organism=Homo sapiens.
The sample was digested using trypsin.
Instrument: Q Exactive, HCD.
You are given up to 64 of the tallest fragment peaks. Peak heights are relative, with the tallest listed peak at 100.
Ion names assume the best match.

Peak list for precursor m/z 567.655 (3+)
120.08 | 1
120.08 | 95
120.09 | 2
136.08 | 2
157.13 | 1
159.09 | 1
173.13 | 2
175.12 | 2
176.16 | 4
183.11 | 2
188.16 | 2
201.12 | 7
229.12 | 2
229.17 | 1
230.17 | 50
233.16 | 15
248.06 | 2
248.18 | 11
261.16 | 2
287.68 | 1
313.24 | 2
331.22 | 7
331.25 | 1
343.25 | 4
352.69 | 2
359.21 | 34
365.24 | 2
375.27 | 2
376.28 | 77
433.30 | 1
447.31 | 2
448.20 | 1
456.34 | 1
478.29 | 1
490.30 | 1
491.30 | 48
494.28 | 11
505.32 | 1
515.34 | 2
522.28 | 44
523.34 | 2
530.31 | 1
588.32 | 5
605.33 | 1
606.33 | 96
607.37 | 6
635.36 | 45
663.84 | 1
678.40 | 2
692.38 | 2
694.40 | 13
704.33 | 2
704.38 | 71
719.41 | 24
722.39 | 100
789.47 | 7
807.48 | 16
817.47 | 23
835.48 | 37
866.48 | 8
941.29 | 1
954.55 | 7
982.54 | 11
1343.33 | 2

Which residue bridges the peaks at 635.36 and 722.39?
The residue matching the gap of 87.03 is serine (S), residue mass 87.03.

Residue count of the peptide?
10 residues in total.

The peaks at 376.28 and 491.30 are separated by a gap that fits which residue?
The interval measures 115.02 and matches aspartate (D), residue mass 115.03.

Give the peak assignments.
y_1 +K[+229.1629] (376.28), y_2 +D (491.30), y_3 +D (606.33), y_4 +I (719.41), y_5 +F (866.48), b_1 +[+229.1629]-E (359.21), b_2 +Y (522.28), b_3 +L (635.36), b_4 +S (722.39), b_5 +L (835.48), b_6 +F (982.54), y_3-H2O (588.32), b_4-H2O (704.38), b_5-H2O (817.47), a_1 (331.22), a_2 (494.28), a_3 (607.37), a_4 (694.40), a_5 (807.48), a_6 (954.55), internal LS-CO (173.13), internal LS-H2O (183.11), internal LS (201.12), internal ID (229.12), internal LF-CO (233.16), internal LF (261.16), immonium F (120.08), immonium Y (136.08), tag ion (230.17)

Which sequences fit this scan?
[+229.1629]-EYLSLFIDDK[+229.1629], 0.99

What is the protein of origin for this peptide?
Cullin-3 (CUL3, Q13618), residues 386 to 395.

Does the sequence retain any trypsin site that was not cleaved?
There are none.